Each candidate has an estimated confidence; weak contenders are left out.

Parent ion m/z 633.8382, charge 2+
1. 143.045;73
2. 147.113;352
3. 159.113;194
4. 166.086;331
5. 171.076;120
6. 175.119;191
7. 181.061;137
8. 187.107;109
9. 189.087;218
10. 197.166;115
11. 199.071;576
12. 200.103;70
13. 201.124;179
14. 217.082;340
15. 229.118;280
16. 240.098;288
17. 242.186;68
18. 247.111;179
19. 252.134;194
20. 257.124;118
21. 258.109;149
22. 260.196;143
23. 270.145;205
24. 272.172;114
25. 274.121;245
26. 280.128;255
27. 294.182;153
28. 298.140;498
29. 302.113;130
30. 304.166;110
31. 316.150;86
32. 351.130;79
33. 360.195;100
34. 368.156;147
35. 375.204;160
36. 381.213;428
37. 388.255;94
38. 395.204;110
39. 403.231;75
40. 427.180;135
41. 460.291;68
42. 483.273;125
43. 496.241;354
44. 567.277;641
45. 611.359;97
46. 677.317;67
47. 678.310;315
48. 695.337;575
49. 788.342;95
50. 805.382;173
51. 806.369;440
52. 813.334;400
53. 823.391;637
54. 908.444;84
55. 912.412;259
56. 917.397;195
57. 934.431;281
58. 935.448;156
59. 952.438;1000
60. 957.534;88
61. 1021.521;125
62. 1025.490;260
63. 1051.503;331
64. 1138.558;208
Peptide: KLLVSSEDYGR (fairly high)
Mods: none
Calculated mass: 1265.6616 Da
Error: +0.2 ppm
Share of listed intensity explained: 9%
Backbone bonds with an ion: 5 of 10
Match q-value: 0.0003
Assigned peaks:
y1 175.119
b2 242.186
y3 395.204
y7 813.334
y8 912.412
y9 1025.490
Further peaks fit a co-eluting peptide: ESVEQQADSFK, charge 2, m/z 634.30; its peaks: y1 147.113, b2 217.082, y2 294.182, b3 316.150, y3 381.213, y4 496.241, y5 567.277, y6 695.337, y7 823.391, y8 952.438, y9 1051.503

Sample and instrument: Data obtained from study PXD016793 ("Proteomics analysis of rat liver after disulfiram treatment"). Source species: Rattus norvegicus. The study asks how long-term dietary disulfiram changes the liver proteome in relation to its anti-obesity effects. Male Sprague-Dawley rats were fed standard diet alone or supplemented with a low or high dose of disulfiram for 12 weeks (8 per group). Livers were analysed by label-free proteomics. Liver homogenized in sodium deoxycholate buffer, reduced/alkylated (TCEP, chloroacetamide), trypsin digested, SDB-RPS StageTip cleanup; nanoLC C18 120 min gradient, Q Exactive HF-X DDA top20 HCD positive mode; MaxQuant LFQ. Conditions of this sample: strain: Sprague-Dawley; material: liver; treatment: none (standard diet alone); dose: 0 mg/kg body weight; medium: standard diet; time: 12 weeks. Protease used: trypsin. Note that fragmentation was by HCD.